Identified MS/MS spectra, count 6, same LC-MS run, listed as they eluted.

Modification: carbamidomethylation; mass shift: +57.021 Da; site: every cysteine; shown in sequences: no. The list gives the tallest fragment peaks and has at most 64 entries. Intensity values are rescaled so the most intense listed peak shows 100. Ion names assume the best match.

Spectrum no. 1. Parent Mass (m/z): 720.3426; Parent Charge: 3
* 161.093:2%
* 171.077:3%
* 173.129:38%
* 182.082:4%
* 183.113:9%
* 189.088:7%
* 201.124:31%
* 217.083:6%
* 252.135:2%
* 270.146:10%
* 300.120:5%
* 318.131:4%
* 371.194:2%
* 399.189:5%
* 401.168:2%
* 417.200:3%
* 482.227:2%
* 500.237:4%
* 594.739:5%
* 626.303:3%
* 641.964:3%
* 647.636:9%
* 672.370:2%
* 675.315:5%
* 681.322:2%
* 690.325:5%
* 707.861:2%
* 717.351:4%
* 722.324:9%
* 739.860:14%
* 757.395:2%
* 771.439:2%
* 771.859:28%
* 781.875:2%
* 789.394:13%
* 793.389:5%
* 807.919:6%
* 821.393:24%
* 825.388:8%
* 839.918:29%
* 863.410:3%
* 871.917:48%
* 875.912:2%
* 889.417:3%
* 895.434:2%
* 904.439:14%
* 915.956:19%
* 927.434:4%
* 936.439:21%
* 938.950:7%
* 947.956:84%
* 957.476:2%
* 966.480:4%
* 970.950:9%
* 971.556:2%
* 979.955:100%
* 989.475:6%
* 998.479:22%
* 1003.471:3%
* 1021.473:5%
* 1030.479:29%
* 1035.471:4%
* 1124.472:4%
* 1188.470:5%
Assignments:
- y1 +Y, 182.082
- y9, 1188.470
- y9 2+, 594.739
- y11 2+ +RV, 722.324
- y12 2+ +V, 771.859
- y13 2+ +V, 821.393
- y14 2+ +T, 871.917
- y15 2+ +E, 936.439
- y16 2+ +S, 979.955
- y17 2+ +T, 1030.479
- b2 +VT, 201.124
- b4 +SE, 417.200
- b9, 971.556
- b17 2+, 989.475
- y9-CH4SO, 1124.472
- y11-CH4SO 2+, 690.325
- y12-CH4SO 2+, 739.860
- y13-CH4SO 2+, 789.394
- y14-CH4SO 2+, 839.918
- y14-NH3 2+, 863.410
- y15-CH4SO 2+, 904.439
- y15-H2O 2+, 927.434
- y16-CH4SO 2+, 947.956
- y16-H2O 2+, 970.950
- y17-CH4SO 2+, 998.479
- y17-H2O 2+, 1021.473
- b2-H2O, 183.113
- b3-H2O, 270.146
- b4-H2O, 399.189
- b5-H2O, 500.237
- a2, 173.129
- int. TS-CO, 161.093
- int. TS-H2O, 171.077
- int. TS, 189.088
- int. SE, 217.083
- int. TSE-H2O, 300.120
- int. TSE, 318.131
Candidates, best first:
1. VTSETVVRVPM(ox)M(ox)SREDQY (99%)
Monoisotopic mass: 2158.0035 Da; Taxon: Homo sapiens

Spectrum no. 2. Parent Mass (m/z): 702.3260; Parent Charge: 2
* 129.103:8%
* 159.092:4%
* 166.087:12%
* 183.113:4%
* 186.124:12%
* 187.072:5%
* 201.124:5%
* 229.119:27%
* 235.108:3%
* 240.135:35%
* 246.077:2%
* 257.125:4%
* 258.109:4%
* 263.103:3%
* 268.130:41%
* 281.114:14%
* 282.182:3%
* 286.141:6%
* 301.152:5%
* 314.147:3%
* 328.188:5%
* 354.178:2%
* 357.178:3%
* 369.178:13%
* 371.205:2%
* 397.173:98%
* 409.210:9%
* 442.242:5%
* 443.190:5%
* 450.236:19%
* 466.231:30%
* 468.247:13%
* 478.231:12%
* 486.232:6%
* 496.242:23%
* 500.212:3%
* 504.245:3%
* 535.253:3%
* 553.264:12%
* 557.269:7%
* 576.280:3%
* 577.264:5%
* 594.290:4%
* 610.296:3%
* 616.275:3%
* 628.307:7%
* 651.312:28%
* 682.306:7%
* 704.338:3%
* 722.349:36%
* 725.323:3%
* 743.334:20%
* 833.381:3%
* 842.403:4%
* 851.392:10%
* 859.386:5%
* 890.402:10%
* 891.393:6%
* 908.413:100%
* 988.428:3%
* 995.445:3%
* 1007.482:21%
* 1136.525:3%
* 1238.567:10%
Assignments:
- y1 +F, 166.087
- y2 +D, 281.114
- y3 +K, 409.210
- y4 +G, 466.231
- y5 +Q, 594.290
- y6 +G, 651.312
- y7 +A, 722.349
- y8 +E, 851.392
- y9 +G, 908.413
- y10 +V, 1007.482
- y10 2+, 504.245
- y11 +E, 1136.525
- b3 +(pyro)-QGV, 268.130
- b4 +E, 397.173
- b5 +V, 496.242
- b6 +G, 553.264
- b7 +E, 682.306
- b11, 995.445
- b13 +KD, 1238.567
- y2-H2O, 263.103
- y5-H2O, 576.280
- y5-NH3, 577.264
- y7-H2O, 704.338
- y8-H2O, 833.381
- y9-H2O, 890.402
- y9-NH3, 891.393
- b5-H2O, 478.231
- b6-H2O, 535.253
- a3, 240.135
- a4, 369.178
- a5, 468.247
- int. GK, 186.124
- int. GE, 187.072
- int. VE-CO, 201.124
- int. VE, 229.119
- int. AGQ, 257.125
- int. GEA, 258.109
- int. GVE, 286.141
- int. GKD, 301.152
- int. AGQG, 314.147
- int. VEV, 328.188
- int. VGEA, 357.178
- int. GQGK, 371.205
Candidates, best first:
1. (pyro)-QGVEVGEAGQGKDF (99%)
Monoisotopic mass: 1402.6365 Da; Taxon: Homo sapiens

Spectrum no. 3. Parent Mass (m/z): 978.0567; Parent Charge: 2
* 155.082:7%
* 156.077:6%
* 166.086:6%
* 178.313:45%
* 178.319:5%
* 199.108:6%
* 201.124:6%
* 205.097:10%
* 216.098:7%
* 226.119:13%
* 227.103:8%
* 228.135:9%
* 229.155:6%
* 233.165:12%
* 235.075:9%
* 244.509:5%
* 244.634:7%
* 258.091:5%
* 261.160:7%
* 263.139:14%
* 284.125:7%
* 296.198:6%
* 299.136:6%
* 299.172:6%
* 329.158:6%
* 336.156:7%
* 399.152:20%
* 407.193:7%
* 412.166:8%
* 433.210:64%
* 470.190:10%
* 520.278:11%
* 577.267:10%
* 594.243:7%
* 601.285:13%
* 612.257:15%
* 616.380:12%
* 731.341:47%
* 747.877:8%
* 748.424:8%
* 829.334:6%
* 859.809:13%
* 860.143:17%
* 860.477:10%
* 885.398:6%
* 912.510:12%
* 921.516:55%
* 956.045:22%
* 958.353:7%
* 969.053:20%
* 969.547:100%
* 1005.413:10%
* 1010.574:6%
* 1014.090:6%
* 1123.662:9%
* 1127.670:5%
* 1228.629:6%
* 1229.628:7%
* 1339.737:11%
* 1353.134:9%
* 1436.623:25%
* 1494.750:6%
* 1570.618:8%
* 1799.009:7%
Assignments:
- y5, 616.380
- y16, 1799.009
- b9, 1010.574
- b10 +I, 1123.662
- b12 +SE, 1339.737
- b13 2+ +R, 748.424
- b16 2+ +VTQ, 912.510
- precursor-H2O 2+, 969.053
- precursor-NH3 2+, 969.547
- int. QLG, 299.172
Candidates, best first:
1. RQLGTVQQVISERVTQL (90%)
Monoisotopic mass: 1954.0960 Da; Taxon: Homo sapiens

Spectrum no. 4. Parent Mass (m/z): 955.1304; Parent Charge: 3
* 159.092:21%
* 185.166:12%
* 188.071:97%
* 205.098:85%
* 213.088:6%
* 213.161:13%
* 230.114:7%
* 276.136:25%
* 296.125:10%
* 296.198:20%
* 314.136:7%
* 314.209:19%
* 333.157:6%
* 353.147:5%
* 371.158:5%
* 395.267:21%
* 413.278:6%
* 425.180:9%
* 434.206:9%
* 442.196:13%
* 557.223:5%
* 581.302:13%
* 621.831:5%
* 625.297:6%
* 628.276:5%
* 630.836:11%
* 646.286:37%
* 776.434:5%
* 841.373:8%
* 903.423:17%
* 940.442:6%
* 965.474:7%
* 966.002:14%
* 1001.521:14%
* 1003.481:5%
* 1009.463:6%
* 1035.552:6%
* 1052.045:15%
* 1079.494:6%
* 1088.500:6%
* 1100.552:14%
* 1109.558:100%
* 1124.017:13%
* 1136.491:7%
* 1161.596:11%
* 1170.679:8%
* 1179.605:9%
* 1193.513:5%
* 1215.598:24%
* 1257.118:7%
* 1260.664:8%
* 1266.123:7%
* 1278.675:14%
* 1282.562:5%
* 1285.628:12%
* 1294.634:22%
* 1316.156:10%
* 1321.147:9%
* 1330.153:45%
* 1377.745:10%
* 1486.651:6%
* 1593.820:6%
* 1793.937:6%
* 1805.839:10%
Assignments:
- y1 +W, 205.098
- y2 +A, 276.136
- y3 +G, 333.157
- y4 +T, 434.206
- y6 +PD, 646.286
- y14, 1486.651
- b2 +VL, 213.161
- b3 +T, 314.209
- b4 +V, 413.278
- b7 +PEH, 776.434
- b10 +SAT, 1035.552
- b12 +GS, 1179.605
- b13 +V, 1278.675
- b14 +V, 1377.745
- b16 +TD, 1593.820
- b18 +SI, 1793.937
- b19 2+ +H, 966.002
- b20 2+ +A, 1001.521
- b21 2+ +T, 1052.045
- b22 2+ +D, 1109.558
- b24 2+ +PD, 1215.598
- b25 2+ +T, 1266.123
- b26 2+ +G, 1294.634
- b27 2+ +A, 1330.153
- y6-H2O, 628.276
- b3-H2O, 296.198
- b4-H2O, 395.267
- b12-H2O, 1161.596
- b12-H2O 2+, 581.302
- b13-H2O, 1260.664
- b13-H2O 2+, 630.836
- b22-H2O 2+, 1100.552
- b25-H2O 2+, 1257.118
- b26-H2O 2+, 1285.628
- b27-H2O 2+, 1321.147
- a2, 185.166
- int. DP, 213.088
- int. ATG, 230.114
- int. TDP-H2O, 296.125
- int. TDP, 314.136
- int. PDTG, 371.158
- int. EHSA, 425.180
- int. PDTGA, 442.196
- immonium W, 159.092
Candidates, best first:
1. VLTVPEHSATGSVVTDSIHATDPDTGAW (99%)
Monoisotopic mass: 2862.3672 Da; Taxon: Homo sapiens

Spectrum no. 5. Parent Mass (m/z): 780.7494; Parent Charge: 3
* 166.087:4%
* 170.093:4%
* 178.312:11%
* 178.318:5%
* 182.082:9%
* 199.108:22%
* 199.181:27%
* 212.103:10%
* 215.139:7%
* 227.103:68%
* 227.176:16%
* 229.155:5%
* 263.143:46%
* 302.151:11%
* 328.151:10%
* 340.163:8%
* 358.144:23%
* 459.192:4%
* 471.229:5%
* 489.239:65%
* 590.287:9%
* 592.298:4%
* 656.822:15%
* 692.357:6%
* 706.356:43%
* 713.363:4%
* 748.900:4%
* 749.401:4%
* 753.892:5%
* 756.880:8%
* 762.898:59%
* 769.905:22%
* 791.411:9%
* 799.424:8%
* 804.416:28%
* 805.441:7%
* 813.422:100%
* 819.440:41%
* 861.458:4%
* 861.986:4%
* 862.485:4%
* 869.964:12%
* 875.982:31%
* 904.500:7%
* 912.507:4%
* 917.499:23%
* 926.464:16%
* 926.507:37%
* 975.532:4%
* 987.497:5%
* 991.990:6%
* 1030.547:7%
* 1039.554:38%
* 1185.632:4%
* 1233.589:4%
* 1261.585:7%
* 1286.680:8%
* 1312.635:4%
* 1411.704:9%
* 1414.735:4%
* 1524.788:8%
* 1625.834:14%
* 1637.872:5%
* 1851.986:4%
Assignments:
- y2 +ML, 263.143
- y4 +PE, 489.239
- y5 +T, 590.287
- b2 +IL, 227.176
- b13 2+, 769.905
- b14 +V, 1637.872
- b14 2+, 819.440
- b15 2+ +L, 875.982
- b16 2+ +T, 926.507
- b18 2+ +PE, 1039.554
- y4-H2O, 471.229
- b16-H2O 2+, 917.499
- b18-H2O 2+, 1030.547
- a2, 199.181
- int. TPE, 328.151
- int. PNQ, 340.163
- int. PEM, 358.144
- int. TPEM, 459.192
Candidates, best first:
1. ILPNQGKMREIEEVLTPEML (90%)
Monoisotopic mass: 2339.2229 Da; Taxon: Homo sapiens

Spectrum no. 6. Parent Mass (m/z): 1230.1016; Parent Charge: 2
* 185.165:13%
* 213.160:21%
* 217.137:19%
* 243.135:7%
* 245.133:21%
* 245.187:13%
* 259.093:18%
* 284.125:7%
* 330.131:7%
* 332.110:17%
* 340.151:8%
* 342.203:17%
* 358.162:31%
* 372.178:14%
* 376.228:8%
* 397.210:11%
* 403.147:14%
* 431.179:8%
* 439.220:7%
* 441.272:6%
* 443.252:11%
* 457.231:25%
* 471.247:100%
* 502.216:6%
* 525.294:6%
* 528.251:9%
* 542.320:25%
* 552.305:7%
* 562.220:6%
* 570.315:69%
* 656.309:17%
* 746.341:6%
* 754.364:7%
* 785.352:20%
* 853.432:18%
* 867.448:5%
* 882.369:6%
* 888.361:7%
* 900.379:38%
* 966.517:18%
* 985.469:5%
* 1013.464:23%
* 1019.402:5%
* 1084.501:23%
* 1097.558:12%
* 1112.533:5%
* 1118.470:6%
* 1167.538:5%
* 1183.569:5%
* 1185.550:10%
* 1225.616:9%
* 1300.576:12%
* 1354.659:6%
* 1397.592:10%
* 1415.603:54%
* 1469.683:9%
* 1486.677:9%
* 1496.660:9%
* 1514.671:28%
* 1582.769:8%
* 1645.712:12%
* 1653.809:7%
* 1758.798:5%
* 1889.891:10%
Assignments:
- y2 +LL, 245.187
- y3 +M, 376.228
- y17, 1889.891
- b2 +VI, 213.160
- b3 +E, 342.203
- b4 +E, 471.247
- b5 +V, 570.315
- b8 +PGE, 853.432
- b9 +L, 966.517
- b10 +M, 1097.558
- b11 +Q, 1225.616
- b12 +E, 1354.659
- b13 +D, 1469.683
- b14 +L, 1582.769
- b15 +A, 1653.809
- b5-H2O, 552.305
- a2, 185.165
- a4, 443.252
- a5, 542.320
- int. PGE, 284.125
- int. DDV, 330.131
- int. TDD, 332.110
- int. EEV-H2O, 340.151
- int. EEV, 358.162
- int. IEE, 372.178
- int. PGEL, 397.210
- int. ATDD, 403.147
- int. TDDV, 431.179
- int. PGELM, 528.251
- int. PGELMQ, 656.309
Candidates, best first:
1. VIEEVPGELMQEDLATDDVMLL (99%)
Monoisotopic mass: 2458.1859 Da

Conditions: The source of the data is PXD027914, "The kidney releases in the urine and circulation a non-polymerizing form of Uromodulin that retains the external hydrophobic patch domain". Species sampled: Homo sapiens. Recorded for this sample: method: Orbitrap Fusion Lumos, chymotrypsin digest, EThcD. The protease used was chymotrypsin. The fragments were produced by HCD.